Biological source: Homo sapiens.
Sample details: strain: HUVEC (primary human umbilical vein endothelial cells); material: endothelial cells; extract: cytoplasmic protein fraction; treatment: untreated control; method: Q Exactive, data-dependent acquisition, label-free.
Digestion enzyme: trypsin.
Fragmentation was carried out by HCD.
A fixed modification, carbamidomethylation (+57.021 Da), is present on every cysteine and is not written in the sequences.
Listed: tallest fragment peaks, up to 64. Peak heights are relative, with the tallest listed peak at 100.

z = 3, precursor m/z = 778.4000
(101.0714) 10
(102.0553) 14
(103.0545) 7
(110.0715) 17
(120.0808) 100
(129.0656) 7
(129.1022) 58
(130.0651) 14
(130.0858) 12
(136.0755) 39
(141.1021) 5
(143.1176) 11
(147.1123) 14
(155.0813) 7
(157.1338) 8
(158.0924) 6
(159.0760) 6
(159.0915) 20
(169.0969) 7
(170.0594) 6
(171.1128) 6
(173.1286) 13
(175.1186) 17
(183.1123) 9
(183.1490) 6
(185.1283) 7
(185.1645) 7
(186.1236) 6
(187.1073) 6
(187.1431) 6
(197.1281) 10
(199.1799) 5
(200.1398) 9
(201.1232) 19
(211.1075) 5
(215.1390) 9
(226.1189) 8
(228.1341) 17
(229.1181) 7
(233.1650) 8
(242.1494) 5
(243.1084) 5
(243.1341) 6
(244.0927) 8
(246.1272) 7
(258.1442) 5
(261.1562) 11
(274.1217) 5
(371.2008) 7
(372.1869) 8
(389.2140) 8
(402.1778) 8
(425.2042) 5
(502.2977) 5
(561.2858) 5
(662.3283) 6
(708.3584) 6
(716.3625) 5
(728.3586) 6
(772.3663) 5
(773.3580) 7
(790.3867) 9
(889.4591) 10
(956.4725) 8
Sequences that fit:
1) EVKGDLENAFLN[Deamidated]LVQCIQNK - 80%
2) EVKGDLEN[Deamidated]AFLNLVQCIQNK - 5%
Protein match: Annexin A2 (ANXA2, P07355); Position in protein: 247-266; Measured neutral mass: 2332.178 Da
Fragment ions (first sequence):
mz,ion
147.1123,y1
261.1562,y2
389.2140,y3
502.2977,y4
662.3283,y5
790.3867,y6
889.4591,y7
229.1181,b2
956.4725,b9
129.1022,y1-H2O
130.0858,y1-NH3
371.2008,y3-H2O
372.1869,y3-NH3
773.3580,y6-NH3
716.3625,y12-NH3 2+
211.1075,b2-H2O
102.0553,a1
201.1232,a2
402.1778,QCI internal
101.0714,imm. Q
120.0808,imm. F